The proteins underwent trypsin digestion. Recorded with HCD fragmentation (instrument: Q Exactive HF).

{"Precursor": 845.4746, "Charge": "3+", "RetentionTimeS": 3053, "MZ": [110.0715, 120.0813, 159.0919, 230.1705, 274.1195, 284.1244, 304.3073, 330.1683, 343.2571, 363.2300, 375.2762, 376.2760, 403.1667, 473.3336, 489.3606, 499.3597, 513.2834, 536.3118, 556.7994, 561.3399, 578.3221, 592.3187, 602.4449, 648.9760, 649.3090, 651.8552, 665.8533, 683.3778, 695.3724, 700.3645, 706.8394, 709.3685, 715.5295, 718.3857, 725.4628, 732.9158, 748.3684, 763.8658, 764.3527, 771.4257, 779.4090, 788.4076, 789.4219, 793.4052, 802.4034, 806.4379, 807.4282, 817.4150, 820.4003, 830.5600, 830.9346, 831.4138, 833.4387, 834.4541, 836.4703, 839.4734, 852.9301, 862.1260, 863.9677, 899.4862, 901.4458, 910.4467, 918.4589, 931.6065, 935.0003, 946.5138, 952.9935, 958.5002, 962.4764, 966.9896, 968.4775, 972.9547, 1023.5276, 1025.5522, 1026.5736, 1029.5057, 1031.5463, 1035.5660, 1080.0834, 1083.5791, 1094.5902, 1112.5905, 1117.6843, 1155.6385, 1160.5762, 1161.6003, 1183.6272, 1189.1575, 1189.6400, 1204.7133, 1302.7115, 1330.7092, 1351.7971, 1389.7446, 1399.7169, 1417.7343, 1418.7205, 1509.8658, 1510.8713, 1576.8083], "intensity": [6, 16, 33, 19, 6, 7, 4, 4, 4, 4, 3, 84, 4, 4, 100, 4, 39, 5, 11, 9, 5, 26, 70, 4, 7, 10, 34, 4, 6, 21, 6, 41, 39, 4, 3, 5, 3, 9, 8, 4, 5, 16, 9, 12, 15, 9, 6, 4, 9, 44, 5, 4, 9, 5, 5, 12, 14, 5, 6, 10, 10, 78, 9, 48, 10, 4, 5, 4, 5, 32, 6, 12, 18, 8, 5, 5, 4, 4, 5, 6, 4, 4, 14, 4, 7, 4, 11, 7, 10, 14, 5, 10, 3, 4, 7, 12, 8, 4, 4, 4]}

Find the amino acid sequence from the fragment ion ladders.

With a charge of 3+, the precursor at m/z 845.4746 amounts to 2533.402 Da as a neutral molecule.

y series, reading in from the C-terminus, initial value water plus a proton (19.018):
y1 376.2760: +357.2582 = K(+229.16)
y2 489.3606: +113.0846 = L/I
y3 602.4449: +113.0843 = L/I
y4 715.5295: +113.0846 = L/I
y5 830.5600: +115.0305 = D
y6 931.6065: +101.0465 = T
y7 1117.6843: +186.0778 = W
y8 1204.7133: +87.0290 = S
y9 1351.7971: +147.0838 = F
y11 1509.8658: +158.0687 = maybe A + S, or G + T; order not shown
MH+ - last y ion: 1024.54 = a gap, left open

b ions read from the N-terminal end; the starting point is a proton (1.007):
b1 343.2571: +342.2498 = L/I with the terminal +229.16
b2 499.3597: +156.1026 = R
b 1025.5522: +526.1925 = a gap, left open
b 1112.5905: +87.0383 = S
b 1183.6272: +71.0367 = A
b 1330.7092: +147.0820 = F
b 1417.7343: +87.0251 = S

From these steps alone: (tmt)-LR(526.1925 Da)SAFSWTDLLLK(tmt). L = Leu or Ile.

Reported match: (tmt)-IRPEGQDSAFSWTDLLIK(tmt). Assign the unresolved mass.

- PEGQD: calculated 526.202, observed 526.1925
Calculated mass 2533.395 Da; observed 2533.402 Da.

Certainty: near certain
Fragment assignments: 120.0813 Imm-F, 159.0919 Imm-W, 230.1705 intact tag, 274.1195 internal SW, 284.1244 internal PEG, 330.1683 internal TDL, 343.2571 b1, 363.2300 b4++, 376.2760 y1, 489.3606 y2, 499.3597 b2, 513.2834 b7++, 556.7994 b8++, 592.3187 b9++, 602.4449 y3, 665.8533 b10++, 700.3645 b11-H2O++, 709.3685 b11++, 715.5295 y4, 793.4052 b12-H2O++, 802.4034 b12++, 830.5600 y5, 839.4734 p-H2O+++, 852.9301 b13++, 901.4458 b14-H2O++, 910.4467 b14++, 931.6065 y6, 966.9896 b15++, 1023.5276 b16++, 1025.5522 b7, 1080.0834 b17++, 1094.5902 b8-H2O, 1112.5905 b8, 1117.6843 y7, 1155.6385 a9, 1183.6272 b9, 1204.7133 y8, 1302.7115 a10, 1330.7092 b10, 1351.7971 y9, 1389.7446 a11, 1399.7169 b11-H2O, 1417.7343 b11, 1509.8658 y11, 1510.8713 y11 isotope